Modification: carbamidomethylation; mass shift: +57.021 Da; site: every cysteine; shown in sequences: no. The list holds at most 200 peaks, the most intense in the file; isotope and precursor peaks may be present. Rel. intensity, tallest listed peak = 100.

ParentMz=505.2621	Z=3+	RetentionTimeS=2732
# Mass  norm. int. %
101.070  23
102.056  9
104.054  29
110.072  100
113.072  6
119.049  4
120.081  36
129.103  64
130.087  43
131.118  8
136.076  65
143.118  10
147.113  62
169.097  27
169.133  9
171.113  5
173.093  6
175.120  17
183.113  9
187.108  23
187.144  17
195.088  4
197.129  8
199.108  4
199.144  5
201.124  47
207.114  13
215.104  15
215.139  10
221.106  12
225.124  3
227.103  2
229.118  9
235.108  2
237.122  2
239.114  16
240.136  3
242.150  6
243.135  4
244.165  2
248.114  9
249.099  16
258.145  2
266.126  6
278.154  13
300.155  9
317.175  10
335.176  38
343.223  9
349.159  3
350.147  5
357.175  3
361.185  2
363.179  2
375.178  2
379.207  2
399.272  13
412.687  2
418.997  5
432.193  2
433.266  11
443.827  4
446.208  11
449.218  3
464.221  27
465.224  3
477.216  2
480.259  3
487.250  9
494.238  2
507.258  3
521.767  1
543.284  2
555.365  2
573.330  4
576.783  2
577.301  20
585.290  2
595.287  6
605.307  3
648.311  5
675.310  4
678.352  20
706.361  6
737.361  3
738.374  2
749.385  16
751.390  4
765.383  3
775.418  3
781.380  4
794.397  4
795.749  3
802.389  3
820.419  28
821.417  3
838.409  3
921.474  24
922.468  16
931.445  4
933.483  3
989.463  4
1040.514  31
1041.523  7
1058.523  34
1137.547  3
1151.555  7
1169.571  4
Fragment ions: {"147.113": "y1", "278.154": "y2", "335.176": "y3", "464.221": "y4", "577.301": "y5", "678.352": "y6", "749.385": "y7", "820.419": "y8", "921.474": "y9", "1058.523": "y10", "215.104": "b2", "765.383": "b7", "129.103": "y1-H2O", "130.087": "y1-NH3", "446.208": "y4-H2O", "1040.514": "y10-H2O", "1169.571": "y11-NH3", "585.290": "y11-NH3²⁺", "187.108": "a2", "173.093": "int TA", "187.144": "int TL-CO", "197.129": "int TL-H2O", "201.124": "int DI-CO", "215.139": "int TL", "221.106": "int HT-H2O", "225.124": "int LE-H2O", "229.118": "int DI", "239.114": "int HT", "242.150": "int IQ", "243.135": "int LE", "266.126": "int QH", "300.155": "int LEG", "357.175": "int DIQ", "379.207": "int IQH", "480.259": "int IQHT", "494.238": "int DIQH", "101.070": "Q immonium", "102.056": "E immonium", "104.054": "M immonium", "110.072": "H immonium", "465.224": "y4 isotope", "821.417": "y8 isotope", "1041.523": "y10-H2O isotope"}
Match: VDIQHTAATLEGMK
Confidence in the match: near certain, 99%
Modifications: none | Theoretical neutral mass: 1512.7606 Da | Error: +2.5 ppm | Share of listed intensity explained: 65% | Protein: Fluoroacetyl-CoA-specific thioesterase-like domain-containing protein (HMPREF9195_01509, A0AA87NPW9) | Residues: 62-75 | Precursor neutral mass: 1512.764 Da

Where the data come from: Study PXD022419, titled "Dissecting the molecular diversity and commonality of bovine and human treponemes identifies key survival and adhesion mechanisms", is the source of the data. Recorded for this sample: material: cell pellet. Proteolysis: trypsin. Which instrument? Q Exactive.